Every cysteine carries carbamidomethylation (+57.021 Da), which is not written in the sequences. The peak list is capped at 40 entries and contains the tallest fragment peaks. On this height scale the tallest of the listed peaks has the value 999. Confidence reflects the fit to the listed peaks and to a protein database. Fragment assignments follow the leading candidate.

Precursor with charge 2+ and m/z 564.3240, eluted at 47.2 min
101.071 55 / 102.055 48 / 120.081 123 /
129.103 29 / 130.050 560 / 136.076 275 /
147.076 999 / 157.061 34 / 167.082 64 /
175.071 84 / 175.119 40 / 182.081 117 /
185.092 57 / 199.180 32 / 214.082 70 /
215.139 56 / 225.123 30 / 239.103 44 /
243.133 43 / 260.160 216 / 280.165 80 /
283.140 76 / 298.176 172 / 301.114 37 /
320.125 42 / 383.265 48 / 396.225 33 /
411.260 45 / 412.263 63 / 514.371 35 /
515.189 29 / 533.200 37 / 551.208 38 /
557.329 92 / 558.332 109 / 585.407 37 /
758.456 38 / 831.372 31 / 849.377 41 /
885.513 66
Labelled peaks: y1 +R = 175.119, y4 +LLL = 514.371, y5 +A = 585.407, y8 +DGQ = 885.513, b2 +EL = 243.133, b2-H2O = 225.123, a1 = 102.055, a2 = 215.139, imm. Q = 101.071
Leading candidate: ELDGQALLLR
Probability: 0.90
Calculated mass: 1126.6346 Da; Backbone bonds with an ion: 4 of 9; From protein: Probable enoyl-CoA hydratase EchA10 (Enoyl hydrase) (Unsaturated acyl-CoA hydratase) (Crotonase) (echA10, O06542); Species: Mycobacterium tuberculosis; Order not shown by the fragments: E1-L2, D3-Q5

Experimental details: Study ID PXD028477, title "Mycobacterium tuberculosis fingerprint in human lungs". Organisms in this study: Homo sapiens and Mycobacterium tuberculosis H37Rv. Experimental condition: material: exhaled breath condensate; extract: total protein, trypsin digest. Proteins were proteolysed with trypsin. Analysis was carried out on Q Exactive HF-X.